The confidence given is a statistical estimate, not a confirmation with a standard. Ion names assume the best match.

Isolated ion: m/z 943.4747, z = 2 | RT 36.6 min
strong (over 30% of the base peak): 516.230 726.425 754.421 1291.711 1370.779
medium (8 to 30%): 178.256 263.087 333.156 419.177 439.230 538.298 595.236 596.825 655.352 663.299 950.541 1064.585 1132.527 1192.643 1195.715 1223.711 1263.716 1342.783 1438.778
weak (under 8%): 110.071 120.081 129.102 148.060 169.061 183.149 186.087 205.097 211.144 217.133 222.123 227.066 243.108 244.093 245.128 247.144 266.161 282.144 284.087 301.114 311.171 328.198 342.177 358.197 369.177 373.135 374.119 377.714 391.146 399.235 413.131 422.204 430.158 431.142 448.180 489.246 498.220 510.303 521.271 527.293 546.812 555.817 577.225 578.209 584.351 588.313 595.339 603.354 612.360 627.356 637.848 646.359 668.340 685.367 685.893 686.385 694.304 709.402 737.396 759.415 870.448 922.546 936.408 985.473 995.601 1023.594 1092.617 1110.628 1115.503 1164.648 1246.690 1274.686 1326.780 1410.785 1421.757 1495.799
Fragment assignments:
- y1 +E, 148.06
- y2 +D, 263.09
- y3 +Q, 391.15
- y5 +FG, 595.24
- y6 +V, 694.30
- y8 +NQ, 936.41
- y10 +PV, 1132.53
- b3 +RLE, 399.24
- b4 +Q, 527.29
- b5 +Q, 655.35
- b6 +V, 754.42
- b8 +PV, 950.54
- b9 +N, 1064.59
- b10 +Q, 1192.64
- b10++, 596.83
- b11 +V, 1291.71
- b11++, 646.36
- b12 +F, 1438.78
- b13 +G, 1495.80
- y3-H2O, 373.14
- y3-NH3, 374.12
- y4-H2O, 430.16
- y4-NH3, 431.14
- y5-H2O, 577.23
- y5-NH3, 578.21
- y10-NH3, 1115.50
- b6-NH3, 737.40
- b10-NH3++, 588.31
- b11-NH3, 1274.69
- b11-NH3++, 637.85
- b12-NH3, 1421.76
- a5, 627.36
- a6, 726.43
- a8, 922.55
- a10, 1164.65
- a11, 1263.72
- a12, 1410.79
- GQD internal, 301.11
- PVN internal, 311.17
- FGQ internal, 333.16
- VNQ internal, 342.18
- PVNQ internal, 439.23
- FGQD internal, 448.18
- NQVF internal, 489.25
- PVNQV internal, 538.30
- PVNQVF internal, 685.37
- F immonium, 120.08
Peptide call: RLEQQVPVNQVFGQDE, near certain
Chemical formula: C81H128N24O28 | Monoisotopic mass: 1884.9330 Da | Share of listed intensity explained: 56% | Cleavages seen: 12 of 15 | Source protein: Large ribosomal subunit protein uL3 (RPL3, P39023) | Protein positions: 200-215 | Neutral mass: 1884.935 Da

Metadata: Sampled organism(s): Homo sapiens. Conditions of this sample: material: cell lysate affinity pull-down; extract: anti-HA pull-down. Peptides were generated by digestion with Glu-C. Instrument: Orbitrap Fusion Lumos (fragmentation by HCD).